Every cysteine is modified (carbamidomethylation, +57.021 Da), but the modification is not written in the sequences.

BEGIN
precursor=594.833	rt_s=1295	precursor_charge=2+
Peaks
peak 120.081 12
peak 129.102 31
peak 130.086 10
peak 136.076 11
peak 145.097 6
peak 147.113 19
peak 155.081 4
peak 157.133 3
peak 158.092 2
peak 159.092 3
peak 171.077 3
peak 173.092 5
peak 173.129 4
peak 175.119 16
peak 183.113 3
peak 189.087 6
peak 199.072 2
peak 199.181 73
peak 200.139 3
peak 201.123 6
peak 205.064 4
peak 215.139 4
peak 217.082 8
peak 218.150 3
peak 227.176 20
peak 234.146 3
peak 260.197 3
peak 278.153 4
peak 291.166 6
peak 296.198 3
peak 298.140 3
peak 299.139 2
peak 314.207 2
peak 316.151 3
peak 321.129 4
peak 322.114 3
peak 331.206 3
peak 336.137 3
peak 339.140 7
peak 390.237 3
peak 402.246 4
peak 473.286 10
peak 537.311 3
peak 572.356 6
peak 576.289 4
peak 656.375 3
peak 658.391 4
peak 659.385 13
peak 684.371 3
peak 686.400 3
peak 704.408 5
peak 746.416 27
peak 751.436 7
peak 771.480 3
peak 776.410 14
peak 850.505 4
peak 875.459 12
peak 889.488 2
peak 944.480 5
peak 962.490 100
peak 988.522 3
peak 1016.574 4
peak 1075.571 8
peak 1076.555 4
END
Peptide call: IISESSVAAGVR
Confidence: 0.70
Other candidates: ILSESSVAAGVR 0.30
I/L variants: identical fragment masses.
Measured neutral mass: 1187.651 Da
Assigned peaks (top candidate): 962.490 is y10, 199.181 is a2, 746.416 is y8, 227.176 is b2, 175.119 is y1, 659.385 is y7, 875.459 is y9, 473.286 is y5, 1075.571 is y11, 217.082 is int. SE, 572.356 is y6, 201.123 is int. IS, 189.087 is int. SE-CO, 944.480 is y10-H2O, 402.246 is y4, 173.129 is int. IS-CO, 296.198 is b3-H2O, 183.113 is int. IS-H2O, 331.206 is y3, 314.207 is b3, 199.072 is int. SE-H2O, 158.092 is y1-NH3

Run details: Proteins were subjected to digestion with trypsin. The measurements used Q Exactive HF as the mass spectrometer and HCD for fragmentation.